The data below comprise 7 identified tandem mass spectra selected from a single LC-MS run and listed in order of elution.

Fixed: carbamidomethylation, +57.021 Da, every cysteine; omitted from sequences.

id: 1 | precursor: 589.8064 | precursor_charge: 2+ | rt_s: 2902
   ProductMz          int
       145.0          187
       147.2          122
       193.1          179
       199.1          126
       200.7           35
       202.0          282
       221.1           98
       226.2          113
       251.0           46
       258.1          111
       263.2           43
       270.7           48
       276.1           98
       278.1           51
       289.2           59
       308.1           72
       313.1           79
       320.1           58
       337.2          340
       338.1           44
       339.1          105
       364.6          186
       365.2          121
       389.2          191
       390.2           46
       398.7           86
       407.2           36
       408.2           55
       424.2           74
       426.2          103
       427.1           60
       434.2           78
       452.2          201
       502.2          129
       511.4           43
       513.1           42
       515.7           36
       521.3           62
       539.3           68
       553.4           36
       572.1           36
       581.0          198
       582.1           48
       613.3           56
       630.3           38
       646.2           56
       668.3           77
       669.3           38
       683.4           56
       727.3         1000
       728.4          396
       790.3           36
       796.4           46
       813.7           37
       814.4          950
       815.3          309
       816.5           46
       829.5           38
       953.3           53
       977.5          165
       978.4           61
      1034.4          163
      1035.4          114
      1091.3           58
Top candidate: SGGYSPQILEK
Estimated confidence: 0.99
Calculated mass: 1177.5979 Da; Mass error: +0.3 ppm
Annotation: {"b2+": 145.0, "y1+": 147.2, "b3+": 202.0, "y2-H2O+": 258.1, "y2+": 276.1, "a4+": 337.2, "b4+": 365.2, "y3+": 389.2, "y3+ 13C": 390.2, "y7-H2O++": 398.7, "b5-H2O+": 434.2, "b5+": 452.2, "y4+": 502.2, "parent-H2O++": 581.0, "y5-NH3+": 613.3, "y5+": 630.3, "y6+": 727.3, "y6+ 13C": 728.4, "b8+": 790.3, "y7-H2O+": 796.4, "y7+": 814.4, "y7+ 13C": 815.3, "y8+": 977.5, "y8+ 13C": 978.4, "y9+": 1034.4, "y9+ 13C": 1035.4}

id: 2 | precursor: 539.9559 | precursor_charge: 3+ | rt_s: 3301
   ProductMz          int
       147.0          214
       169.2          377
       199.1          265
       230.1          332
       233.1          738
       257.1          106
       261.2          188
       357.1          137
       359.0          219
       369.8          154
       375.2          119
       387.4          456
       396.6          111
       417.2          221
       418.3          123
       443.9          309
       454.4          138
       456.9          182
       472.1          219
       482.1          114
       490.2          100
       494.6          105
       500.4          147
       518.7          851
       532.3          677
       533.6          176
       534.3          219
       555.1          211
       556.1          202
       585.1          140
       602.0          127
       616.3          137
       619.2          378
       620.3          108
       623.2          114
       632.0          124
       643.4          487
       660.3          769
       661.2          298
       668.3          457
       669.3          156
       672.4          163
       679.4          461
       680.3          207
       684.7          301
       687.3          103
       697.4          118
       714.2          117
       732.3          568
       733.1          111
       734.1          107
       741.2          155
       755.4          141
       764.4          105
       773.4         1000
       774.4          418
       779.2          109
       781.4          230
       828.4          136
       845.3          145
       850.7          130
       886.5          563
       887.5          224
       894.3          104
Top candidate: M[Oxidation]INDEIILQDAAKK
Estimated confidence: 0.99
Calculated mass: 1616.8444 Da; Mass error: +0.9 ppm
Annotation: {"y1+": 147.0, "a2+": 233.1, "b2+": 261.2, "b3+": 375.2, "y7++": 387.4, "y4+": 417.2, "y8++": 443.9, "b4-H2O+": 472.1, "b4+": 490.2, "y9++": 500.4, "y5+": 532.3, "b5+": 619.2, "b5+ 13C": 620.3, "y6+": 660.3, "y6+ 13C": 661.2, "b12++": 672.4, "y12++": 679.4, "b6-H2O+": 714.2, "b6+": 732.3, "b6+ 13C": 733.1, "y7+": 773.4, "y7+ 13C": 774.4, "b7+": 845.3, "y8+": 886.5, "y8+ 13C": 887.5}

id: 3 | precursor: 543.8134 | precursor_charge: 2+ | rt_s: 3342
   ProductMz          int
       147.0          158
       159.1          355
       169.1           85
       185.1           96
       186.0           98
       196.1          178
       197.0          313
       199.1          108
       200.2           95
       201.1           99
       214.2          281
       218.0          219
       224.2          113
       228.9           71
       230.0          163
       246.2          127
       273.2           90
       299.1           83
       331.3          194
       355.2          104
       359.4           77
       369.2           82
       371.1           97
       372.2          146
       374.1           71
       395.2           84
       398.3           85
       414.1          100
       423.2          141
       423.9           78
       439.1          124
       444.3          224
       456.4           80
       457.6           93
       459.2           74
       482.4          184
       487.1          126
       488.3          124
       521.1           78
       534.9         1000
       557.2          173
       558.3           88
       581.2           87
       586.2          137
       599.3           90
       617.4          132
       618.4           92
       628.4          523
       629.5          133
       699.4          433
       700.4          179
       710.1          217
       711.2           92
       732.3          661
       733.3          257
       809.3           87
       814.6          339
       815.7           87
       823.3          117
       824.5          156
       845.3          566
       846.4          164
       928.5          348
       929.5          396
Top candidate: SANDAAILLAK
Estimated confidence: 0.99
Calculated mass: 1085.6081 Da; Mass error: +3.8 ppm
Annotation: {"y1+": 147.0, "b2+": 159.1, "y2-NH3+": 201.1, "y2+": 218.0, "b3+": 273.2, "y3+": 331.3, "b4-NH3+": 371.1, "y4+": 444.3, "b5+": 459.2, "parent-H2O++": 534.9, "y5+": 557.2, "y6+": 628.4, "y6+ 13C": 629.5, "y7+": 699.4, "y7+ 13C": 700.4, "y8+": 814.6, "y8+ 13C": 815.7, "y9+": 928.5}

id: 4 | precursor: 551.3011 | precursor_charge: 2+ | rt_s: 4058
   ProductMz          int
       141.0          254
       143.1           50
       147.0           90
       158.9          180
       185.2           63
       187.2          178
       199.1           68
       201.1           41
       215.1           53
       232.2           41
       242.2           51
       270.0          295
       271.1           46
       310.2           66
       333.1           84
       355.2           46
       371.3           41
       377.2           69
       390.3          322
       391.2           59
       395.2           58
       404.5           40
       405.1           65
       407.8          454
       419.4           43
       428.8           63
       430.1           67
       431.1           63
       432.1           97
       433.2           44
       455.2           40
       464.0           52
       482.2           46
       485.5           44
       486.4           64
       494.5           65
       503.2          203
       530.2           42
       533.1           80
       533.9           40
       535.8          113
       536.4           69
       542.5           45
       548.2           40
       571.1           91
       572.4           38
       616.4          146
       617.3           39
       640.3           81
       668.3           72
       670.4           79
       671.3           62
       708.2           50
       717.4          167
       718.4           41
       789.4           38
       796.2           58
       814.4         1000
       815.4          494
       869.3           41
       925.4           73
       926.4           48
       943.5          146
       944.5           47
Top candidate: GTEPTLLGWK
Estimated confidence: 0.99
Calculated mass: 1100.5866 Da; Mass error: +0.9 ppm
Annotation: {"b2-H2O+": 141.0, "y1+": 147.0, "b3-H2O+": 270.0, "y2+": 333.1, "y3+": 390.3, "y3+ 13C": 391.2, "y7++": 407.8, "y4+": 503.2, "y5+": 616.4, "y5+ 13C": 617.3, "y6+": 717.4, "y6+ 13C": 718.4, "y7+": 814.4, "y7+ 13C": 815.4, "y8-H2O+": 925.4, "y8+": 943.5, "y8+ 13C": 944.5}

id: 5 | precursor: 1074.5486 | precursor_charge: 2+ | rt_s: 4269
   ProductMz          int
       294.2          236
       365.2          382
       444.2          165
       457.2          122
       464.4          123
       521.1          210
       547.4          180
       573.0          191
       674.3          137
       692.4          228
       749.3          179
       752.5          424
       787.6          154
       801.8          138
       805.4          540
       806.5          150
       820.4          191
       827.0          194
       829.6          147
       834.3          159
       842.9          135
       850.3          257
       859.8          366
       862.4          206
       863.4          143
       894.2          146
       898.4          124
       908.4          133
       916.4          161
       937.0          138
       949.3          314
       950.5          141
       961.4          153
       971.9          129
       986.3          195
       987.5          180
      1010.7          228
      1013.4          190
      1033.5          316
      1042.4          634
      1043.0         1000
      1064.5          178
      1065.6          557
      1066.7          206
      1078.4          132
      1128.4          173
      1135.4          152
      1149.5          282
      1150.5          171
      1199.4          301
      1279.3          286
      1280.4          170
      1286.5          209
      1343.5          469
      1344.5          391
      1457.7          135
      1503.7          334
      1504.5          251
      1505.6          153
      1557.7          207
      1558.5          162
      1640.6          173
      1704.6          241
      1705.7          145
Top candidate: KTTIFTLGSADYTVEGVAM[Oxidation]K
Estimated confidence: 0.99
Calculated mass: 2147.0820 Da; Mass error: +0.3 ppm
Annotation: {"y2+": 294.2, "y3+": 365.2, "b4+": 444.2, "y5+": 521.1, "b6-H2O+": 674.3, "b6+": 692.4, "y7+": 749.3, "b7+": 805.4, "b7+ 13C": 806.5, "b16++": 842.9, "y8+": 850.3, "b8+": 862.4, "b8+ 13C": 863.4, "b9+": 949.3, "b9+ 13C": 950.5, "y19++": 1010.7, "y9+": 1013.4, "parent-H2O++": 1065.6, "y10+": 1128.4, "b11+": 1135.4, "y11+": 1199.4, "y12+": 1286.5, "y13+": 1343.5, "y13+ 13C": 1344.5, "y15+": 1557.7, "y15+ 13C": 1558.5, "y16+": 1704.6, "y16+ 13C": 1705.7}

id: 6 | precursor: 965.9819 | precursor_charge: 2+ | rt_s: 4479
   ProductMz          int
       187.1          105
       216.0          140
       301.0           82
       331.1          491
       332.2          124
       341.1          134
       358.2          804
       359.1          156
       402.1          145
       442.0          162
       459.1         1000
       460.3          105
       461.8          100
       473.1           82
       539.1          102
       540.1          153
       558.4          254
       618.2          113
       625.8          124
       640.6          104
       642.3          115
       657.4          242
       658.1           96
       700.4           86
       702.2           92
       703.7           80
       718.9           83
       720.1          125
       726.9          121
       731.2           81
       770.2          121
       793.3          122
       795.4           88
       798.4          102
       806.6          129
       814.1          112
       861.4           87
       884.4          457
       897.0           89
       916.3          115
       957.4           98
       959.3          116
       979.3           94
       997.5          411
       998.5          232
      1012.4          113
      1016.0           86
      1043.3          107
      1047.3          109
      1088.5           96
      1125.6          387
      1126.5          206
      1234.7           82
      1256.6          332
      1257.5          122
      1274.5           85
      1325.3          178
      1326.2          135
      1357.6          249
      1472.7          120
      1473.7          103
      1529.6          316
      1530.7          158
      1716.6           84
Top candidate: TNDAGDTMQLNLVVTPNK
Estimated confidence: 0.99
Calculated mass: 1929.9466 Da; Mass error: +1.4 ppm
Annotation: {"b2+": 216.0, "b3+": 331.1, "y3-NH3+": 341.1, "y3+": 358.2, "y3+ 13C": 359.1, "b4+": 402.1, "b5-NH3+": 442.0, "b5+ or y4+": 459.1, "y5+": 558.4, "y6+": 657.4, "y7+": 770.2, "y8+": 884.4, "b9-H2O+": 916.3, "y9+": 997.5, "y9+ 13C": 998.5, "b10+": 1047.3, "y10+": 1125.6, "y10+ 13C": 1126.5, "y11+": 1256.6, "y11+ 13C": 1257.5, "b12+": 1274.5, "y12+": 1357.6, "b14+ or y13+": 1472.7, "y14+": 1529.6, "y14+ 13C": 1530.7}

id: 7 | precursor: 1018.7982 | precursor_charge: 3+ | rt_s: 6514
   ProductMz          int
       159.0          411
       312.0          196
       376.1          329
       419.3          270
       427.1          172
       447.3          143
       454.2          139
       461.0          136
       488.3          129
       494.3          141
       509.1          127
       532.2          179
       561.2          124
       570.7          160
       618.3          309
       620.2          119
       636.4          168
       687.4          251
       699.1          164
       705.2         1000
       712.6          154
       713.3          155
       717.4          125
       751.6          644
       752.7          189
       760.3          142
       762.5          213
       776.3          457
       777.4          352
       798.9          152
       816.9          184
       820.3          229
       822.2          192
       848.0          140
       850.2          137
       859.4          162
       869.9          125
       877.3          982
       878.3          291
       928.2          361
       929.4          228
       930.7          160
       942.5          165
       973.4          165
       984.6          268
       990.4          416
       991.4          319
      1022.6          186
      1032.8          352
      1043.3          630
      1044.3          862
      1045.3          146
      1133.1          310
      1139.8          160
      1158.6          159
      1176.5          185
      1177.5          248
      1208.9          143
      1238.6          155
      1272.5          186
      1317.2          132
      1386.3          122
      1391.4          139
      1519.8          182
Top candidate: HGWIGDYVDPMTFLDMWITASGNNDAK
Estimated confidence: 0.99
Calculated mass: 3053.3688 Da; Mass error: +1.3 ppm
Annotation: {"Imm-W": 159.0, "y4+": 447.3, "b4+": 494.3, "y5+": 561.2, "b10++": 570.7, "y6+": 618.3, "b11++": 636.4, "y7+": 705.2, "b13++": 760.3, "y8+": 776.3, "b14++": 816.9, "y9-H2O+": 859.4, "y9+": 877.3, "y9+ 13C": 878.3, "y10-NH3+": 973.4, "y10+": 990.4, "y10+ 13C": 991.4, "b17++": 1032.8, "b9+": 1043.3, "y11-H2O+": 1158.6, "y11+": 1176.5, "b22-H2O++": 1238.6}

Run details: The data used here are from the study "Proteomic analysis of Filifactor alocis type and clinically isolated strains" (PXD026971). The sample comes from Filifactor alocis. Sample conditions: material: cells; medium: fastidious anaerobe agar; time: 3 days; extract: tryptic digest (PreOmics iST). The digestion used trypsin. Mass spectrometer: Orbitrap Fusion. Fragmentation method: HCD. Expect fragment mass errors of up to 0.5 m/z.